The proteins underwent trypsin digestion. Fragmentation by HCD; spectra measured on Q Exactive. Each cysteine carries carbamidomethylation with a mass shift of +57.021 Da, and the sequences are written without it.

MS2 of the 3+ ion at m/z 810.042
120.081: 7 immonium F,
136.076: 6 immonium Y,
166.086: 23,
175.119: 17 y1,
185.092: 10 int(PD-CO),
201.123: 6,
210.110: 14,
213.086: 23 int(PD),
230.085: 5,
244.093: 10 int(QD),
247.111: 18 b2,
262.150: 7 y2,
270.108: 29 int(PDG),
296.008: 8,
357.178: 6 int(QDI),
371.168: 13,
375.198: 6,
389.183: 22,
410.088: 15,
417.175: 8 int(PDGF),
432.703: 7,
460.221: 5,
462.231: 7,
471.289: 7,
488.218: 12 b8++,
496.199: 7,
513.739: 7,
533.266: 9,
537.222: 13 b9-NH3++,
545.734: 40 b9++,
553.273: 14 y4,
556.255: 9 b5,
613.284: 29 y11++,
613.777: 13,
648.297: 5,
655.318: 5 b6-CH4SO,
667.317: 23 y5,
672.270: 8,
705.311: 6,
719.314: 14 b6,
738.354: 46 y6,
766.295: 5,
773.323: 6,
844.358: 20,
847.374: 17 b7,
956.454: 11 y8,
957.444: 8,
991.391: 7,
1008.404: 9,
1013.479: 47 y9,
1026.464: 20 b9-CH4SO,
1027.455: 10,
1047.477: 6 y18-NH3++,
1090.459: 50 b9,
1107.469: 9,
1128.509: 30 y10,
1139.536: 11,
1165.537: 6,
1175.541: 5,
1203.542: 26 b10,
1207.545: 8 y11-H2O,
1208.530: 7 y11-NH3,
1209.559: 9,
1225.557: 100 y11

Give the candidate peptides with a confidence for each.
VM[Oxidation]ATHYQQDIPDGFAANYQSR
Probability: 99%
Alternatives: none close

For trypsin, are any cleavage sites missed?
Count: 0.

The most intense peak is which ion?
The annotation at m/z 1225.557 is y11, which stands for the last 11 residues (PDGFAANYQSR), charge 1+.